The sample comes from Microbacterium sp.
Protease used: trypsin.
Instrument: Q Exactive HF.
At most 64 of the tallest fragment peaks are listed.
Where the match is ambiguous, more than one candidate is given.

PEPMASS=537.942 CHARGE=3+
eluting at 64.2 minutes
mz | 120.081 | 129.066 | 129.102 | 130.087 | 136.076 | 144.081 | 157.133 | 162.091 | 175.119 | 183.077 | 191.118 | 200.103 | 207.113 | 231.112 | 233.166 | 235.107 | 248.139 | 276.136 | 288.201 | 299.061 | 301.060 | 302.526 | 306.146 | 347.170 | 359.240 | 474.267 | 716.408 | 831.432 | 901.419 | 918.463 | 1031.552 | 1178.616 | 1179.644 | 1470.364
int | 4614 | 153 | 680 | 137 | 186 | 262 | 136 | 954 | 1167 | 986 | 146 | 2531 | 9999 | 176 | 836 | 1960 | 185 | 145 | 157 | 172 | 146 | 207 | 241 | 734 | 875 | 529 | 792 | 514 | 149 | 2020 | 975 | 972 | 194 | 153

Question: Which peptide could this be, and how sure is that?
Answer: SFAQFLSDNKDALR [confident]

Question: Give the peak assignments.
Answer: 175.119: y1; 288.201: y2; 359.240: y3; 474.267: y4; 716.408: y6; 831.432: y7; 918.463: y8; 1031.552: y9; 1178.616: y10; 235.107: b2; 306.146: b3; 207.113: a2; 200.103: int(AQ); 248.139: int(QF-CO); 276.136: int(QF); 347.170: int(FAQ); 120.081: imm(F)

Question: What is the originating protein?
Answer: Dipeptidase (MLI01_10630, A0A4Y4B359, Microbacterium maritypicum), residues 196 to 209; number of other genes with the same peptide: 3.